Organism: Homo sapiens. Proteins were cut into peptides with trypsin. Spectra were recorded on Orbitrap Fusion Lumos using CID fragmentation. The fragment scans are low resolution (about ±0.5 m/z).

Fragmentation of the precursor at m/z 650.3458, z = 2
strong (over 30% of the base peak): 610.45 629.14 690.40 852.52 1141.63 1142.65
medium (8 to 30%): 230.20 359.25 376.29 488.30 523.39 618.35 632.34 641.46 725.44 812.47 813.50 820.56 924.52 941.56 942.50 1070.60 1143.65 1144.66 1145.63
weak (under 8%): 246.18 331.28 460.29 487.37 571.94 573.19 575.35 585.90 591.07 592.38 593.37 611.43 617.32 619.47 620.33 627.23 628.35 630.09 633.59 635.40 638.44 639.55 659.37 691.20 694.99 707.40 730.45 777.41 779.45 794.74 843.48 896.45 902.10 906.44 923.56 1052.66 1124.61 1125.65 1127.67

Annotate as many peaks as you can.
376.29 y1, 523.39 y2, 610.45 y3, 725.44 y4, 812.47 y5, 941.56 y6, 359.25 b1, 488.30 b2, 575.35 b3, 690.40 b4, 777.41 b5, 592.38 y3-H2O, 593.37 y3-NH3, 707.40 y4-H2O, 923.56 y6-H2O, 906.44 b6-H2O, 331.28 a1, 460.29 a2, 896.45 a6, 924.52 b6 or y6-NH3, 641.46 prec-H2O++, 611.43 y3 iso1, 691.20 b4 iso1, 813.50 y5 iso1, 942.50 y6 iso1

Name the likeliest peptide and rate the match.
(tmt)-EESDSFK(tmt)
Posterior probability: 99%